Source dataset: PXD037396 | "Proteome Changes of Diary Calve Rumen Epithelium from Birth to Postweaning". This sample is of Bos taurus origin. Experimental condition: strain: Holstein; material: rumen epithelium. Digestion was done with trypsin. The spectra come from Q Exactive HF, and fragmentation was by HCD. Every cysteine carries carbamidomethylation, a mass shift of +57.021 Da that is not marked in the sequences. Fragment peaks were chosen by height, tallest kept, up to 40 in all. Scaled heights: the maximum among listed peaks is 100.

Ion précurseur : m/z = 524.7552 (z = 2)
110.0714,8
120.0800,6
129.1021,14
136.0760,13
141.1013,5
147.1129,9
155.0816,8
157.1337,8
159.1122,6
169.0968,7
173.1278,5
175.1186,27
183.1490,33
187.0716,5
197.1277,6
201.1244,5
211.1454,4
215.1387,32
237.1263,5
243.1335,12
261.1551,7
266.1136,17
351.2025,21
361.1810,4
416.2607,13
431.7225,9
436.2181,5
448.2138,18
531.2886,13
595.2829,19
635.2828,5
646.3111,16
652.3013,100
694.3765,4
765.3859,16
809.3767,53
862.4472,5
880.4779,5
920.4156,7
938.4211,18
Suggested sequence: EGPIGFSGER
Match probability: 99%
Chemical formula: C45H69N13O16
Monoisotopic mass: 1047.4985 Da
Precursor error: -2.5 ppm
Backbone bonds with an ion: 7 of 9
Residues whose order the peaks leave open: E1-G2, G8-E9
Explained peaks:
- 175.1186: y1 +R
- 361.1810: y3 +GE
- 448.2138: y4 +S
- 595.2829: y5 +F
- 652.3013: y6 +G
- 765.3859: y7 +I
- 862.4472: y8 +P
- 431.7225: y8(2+)
- 187.0716: b2 +EG
- 635.2828: y6-17
- 266.1136: b3-18
- 436.2181: b5-18
- 155.0816: internal-GP
- 183.1490: internal-PI-28
- 211.1454: internal-PI
- 120.0800: immonium F